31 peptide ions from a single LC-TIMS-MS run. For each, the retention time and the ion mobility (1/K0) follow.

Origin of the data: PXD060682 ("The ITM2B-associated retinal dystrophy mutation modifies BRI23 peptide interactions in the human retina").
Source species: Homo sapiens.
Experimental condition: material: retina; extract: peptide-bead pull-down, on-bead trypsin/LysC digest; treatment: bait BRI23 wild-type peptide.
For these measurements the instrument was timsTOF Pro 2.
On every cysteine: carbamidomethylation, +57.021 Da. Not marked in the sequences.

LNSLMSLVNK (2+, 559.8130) RT 32.4 min; 1/K0 = 0.879
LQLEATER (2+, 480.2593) RT 13.8 min; 1/K0 = 0.847
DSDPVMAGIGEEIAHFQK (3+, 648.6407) RT 39.7 min; 1/K0 = 0.964
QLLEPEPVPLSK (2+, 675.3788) RT 27.9 min; 1/K0 = 0.988
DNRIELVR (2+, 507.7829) RT 15.4 min; 1/K0 = 0.867
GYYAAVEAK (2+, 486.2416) RT 13.1 min; 1/K0 = 0.843
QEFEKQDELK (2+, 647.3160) RT 9.8 min; 1/K0 = 0.960
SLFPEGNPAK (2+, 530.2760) RT 20.4 min; 1/K0 = 0.841
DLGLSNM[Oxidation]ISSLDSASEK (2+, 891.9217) RT 40.2 min; 1/K0 = 1.117
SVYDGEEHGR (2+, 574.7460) RT 6.4 min; 1/K0 = 0.859
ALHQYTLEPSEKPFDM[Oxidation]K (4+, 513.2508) RT 23.8 min; 1/K0 = 0.829
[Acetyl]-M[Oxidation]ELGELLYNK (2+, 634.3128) RT 38.8 min; 1/K0 = 0.963
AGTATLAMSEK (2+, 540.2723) RT 12.4 min; 1/K0 = 0.871
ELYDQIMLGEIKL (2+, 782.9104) RT 42.3 min; 1/K0 = 1.052
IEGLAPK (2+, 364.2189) RT 11.3 min; 1/K0 = 0.762
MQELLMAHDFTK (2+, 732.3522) RT 28.1 min; 1/K0 = 1.065
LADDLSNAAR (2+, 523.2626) RT 12.3 min; 1/K0 = 0.829
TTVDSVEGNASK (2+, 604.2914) RT 8.2 min; 1/K0 = 0.891
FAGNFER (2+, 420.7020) RT 13.1 min; 1/K0 = 0.768
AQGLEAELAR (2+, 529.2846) RT 19.5 min; 1/K0 = 0.877
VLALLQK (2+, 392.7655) RT 24.1 min; 1/K0 = 0.753
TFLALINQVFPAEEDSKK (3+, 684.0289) RT 42.0 min; 1/K0 = 0.961
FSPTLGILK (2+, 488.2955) RT 32.8 min; 1/K0 = 0.830
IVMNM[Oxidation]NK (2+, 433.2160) RT 12.2 min; 1/K0 = 0.764
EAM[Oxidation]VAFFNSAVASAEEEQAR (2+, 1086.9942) RT 35.0 min; 1/K0 = 1.230
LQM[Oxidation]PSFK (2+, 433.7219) RT 26.0 min; 1/K0 = 0.760
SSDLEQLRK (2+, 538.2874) RT 10.2 min; 1/K0 = 0.858
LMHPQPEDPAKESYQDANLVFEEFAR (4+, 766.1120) RT 38.2 min; 1/K0 = 0.939
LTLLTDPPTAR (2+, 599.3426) RT 27.1 min; 1/K0 = 0.918
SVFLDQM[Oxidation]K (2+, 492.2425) RT 23.6 min; 1/K0 = 0.831
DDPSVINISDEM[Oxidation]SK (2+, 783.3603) RT 29.0 min; 1/K0 = 1.020